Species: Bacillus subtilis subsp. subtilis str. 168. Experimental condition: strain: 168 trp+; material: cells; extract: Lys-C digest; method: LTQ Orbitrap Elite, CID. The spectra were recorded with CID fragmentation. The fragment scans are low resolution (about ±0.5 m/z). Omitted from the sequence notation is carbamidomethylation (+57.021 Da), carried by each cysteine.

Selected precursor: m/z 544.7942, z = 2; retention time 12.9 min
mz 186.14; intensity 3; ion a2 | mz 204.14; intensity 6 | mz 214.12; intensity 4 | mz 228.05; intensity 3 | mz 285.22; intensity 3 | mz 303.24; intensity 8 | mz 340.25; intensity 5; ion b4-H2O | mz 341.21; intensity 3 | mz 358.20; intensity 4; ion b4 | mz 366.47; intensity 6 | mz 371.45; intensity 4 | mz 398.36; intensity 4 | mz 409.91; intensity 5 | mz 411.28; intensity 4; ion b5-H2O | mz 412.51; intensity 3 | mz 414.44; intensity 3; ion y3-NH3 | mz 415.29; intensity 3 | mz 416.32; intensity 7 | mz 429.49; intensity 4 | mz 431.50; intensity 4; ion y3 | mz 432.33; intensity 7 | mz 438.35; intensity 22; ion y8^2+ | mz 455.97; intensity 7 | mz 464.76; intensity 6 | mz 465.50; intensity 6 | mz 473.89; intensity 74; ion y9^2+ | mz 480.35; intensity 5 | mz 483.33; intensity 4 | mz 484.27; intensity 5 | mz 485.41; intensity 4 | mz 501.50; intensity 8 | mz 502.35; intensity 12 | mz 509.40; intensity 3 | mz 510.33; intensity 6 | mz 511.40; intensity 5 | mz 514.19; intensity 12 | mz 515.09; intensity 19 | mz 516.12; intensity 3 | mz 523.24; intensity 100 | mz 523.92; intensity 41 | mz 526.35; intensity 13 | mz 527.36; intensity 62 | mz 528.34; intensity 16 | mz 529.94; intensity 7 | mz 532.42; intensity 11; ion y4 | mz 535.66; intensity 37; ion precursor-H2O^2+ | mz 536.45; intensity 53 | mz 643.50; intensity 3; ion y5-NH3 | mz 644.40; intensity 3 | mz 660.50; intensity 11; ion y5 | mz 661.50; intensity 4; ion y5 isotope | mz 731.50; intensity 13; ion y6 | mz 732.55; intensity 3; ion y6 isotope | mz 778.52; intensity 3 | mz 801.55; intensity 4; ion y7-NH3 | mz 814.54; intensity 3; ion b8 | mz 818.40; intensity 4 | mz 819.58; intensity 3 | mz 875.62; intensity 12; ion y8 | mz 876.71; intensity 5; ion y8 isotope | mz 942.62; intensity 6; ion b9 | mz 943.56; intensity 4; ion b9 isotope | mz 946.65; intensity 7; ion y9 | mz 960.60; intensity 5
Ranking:
* (+43.01)-VAGSAQTRQK | 0.85
Modifications: carbamylation on the N-terminus; Calculated monoisotopic mass: 1087.5734 Da; Error: +0.4 ppm; Bonds covered: 8 of 9; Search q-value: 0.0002; Species: Bacillus subtilis; Precursor neutral mass: 1087.574 Da; Order taken from the database: G3-S4